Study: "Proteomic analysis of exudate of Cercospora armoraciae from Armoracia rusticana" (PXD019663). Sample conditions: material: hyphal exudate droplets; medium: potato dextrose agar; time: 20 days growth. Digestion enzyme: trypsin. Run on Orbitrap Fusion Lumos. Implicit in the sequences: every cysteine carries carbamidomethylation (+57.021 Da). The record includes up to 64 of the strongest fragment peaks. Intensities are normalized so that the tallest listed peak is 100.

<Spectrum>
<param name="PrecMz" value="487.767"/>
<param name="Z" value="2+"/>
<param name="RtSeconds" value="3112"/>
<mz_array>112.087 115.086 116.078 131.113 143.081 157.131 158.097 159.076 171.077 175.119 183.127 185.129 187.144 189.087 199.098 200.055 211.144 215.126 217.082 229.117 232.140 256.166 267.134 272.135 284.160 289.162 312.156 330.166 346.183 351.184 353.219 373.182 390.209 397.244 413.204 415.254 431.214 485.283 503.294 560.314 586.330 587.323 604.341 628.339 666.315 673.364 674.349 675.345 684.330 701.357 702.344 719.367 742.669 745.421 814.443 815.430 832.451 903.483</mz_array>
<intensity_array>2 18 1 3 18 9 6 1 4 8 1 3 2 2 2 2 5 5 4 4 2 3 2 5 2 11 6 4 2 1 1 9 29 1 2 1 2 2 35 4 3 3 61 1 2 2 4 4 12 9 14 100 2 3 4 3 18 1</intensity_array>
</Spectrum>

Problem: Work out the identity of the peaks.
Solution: {"175.119": "y1 +R", "232.140": "y2 +G", "289.162": "y3 +G", "390.209": "y4 +T", "503.294": "y5 +L", "604.341": "y6 +T", "719.367": "y7 +N(+0.98)", "832.451": "y8 +L", "903.483": "y9 +A", "143.081": "b2 +AA", "256.166": "b3 +L", "272.135": "y3-NH3", "373.182": "y4-NH3", "485.283": "y5-H2O", "586.330": "y6-H2O", "701.357": "y7-H2O", "702.344": "y7-NH3", "351.184": "y7-H2O++", "814.443": "y8-H2O", "815.430": "y8-NH3", "115.086": "a2", "159.076": "TG internal", "185.129": "AL internal", "189.087": "N(+0.98)T-CO internal", "217.082": "N(+0.98)T internal", "229.117": "LN(+0.98) internal", "312.156": "LN(+0.98)T-H2O internal", "330.166": "LN(+0.98)T internal", "431.214": "N(+0.98)TLT internal", "112.087": "R-NH3 immonium"}

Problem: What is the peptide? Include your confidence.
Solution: AALN(+0.98)TLTGGR
Reliability: 99%
Not ruled out: nothing close

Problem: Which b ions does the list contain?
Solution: b2 and b3.

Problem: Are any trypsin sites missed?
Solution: There are none.

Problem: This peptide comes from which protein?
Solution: Cerato-platanin (CKM354_000584000, A0A9P3CGZ9, Cercospora kikuchii), residues 105 to 114 (not unique: other genes encoding it, 1).

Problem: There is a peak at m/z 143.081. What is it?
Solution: The signal at m/z 143.081 is annotated b2: the first 2 residues (AA), charge 1+.